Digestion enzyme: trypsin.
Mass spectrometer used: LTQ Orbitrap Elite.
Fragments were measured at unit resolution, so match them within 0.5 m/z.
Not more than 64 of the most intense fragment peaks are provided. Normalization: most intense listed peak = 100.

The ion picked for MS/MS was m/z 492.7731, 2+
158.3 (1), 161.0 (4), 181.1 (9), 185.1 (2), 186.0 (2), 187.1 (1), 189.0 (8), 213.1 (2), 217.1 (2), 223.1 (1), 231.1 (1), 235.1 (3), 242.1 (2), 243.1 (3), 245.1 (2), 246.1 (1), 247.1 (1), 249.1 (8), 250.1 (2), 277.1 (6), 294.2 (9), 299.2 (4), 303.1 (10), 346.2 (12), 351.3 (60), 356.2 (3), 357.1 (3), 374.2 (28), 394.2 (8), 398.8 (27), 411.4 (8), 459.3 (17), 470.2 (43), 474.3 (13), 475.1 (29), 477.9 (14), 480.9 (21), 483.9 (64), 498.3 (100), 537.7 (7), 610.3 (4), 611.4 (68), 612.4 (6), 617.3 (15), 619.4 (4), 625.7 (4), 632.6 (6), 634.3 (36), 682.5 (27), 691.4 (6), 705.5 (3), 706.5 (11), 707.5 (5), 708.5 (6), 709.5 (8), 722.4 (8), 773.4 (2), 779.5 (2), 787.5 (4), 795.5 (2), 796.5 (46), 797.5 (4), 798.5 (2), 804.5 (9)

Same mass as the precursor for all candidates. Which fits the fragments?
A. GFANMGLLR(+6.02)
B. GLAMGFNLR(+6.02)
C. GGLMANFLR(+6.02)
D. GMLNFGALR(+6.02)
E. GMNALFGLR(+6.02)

E, namely GMNALFGLR(+6.02). How many b and y ions match? 5 for A, 6 for B, 4 for C, 7 for D and 15 for E.

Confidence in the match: almost certain
Fragment assignments:
y1: 181.1
y2: 294.2
y3: 351.3
y4: 498.3
y5: 611.4
y6: 682.5
y7: 796.5
y7++: 398.8
b2: 189.0
b3: 303.1
b4: 374.2
b6: 634.3
b7: 691.4
b8: 804.5
y2-NH3: 277.1
y7-NH3: 779.5
b4-H2O: 356.2
b4-NH3: 357.1
b5-NH3: 470.2
b6-NH3: 617.3
b8-NH3: 787.5
a2: 161.0
a4: 346.2
a5: 459.3
p-H2O++: 483.9
y5 iso1: 612.4
y7 iso1: 797.5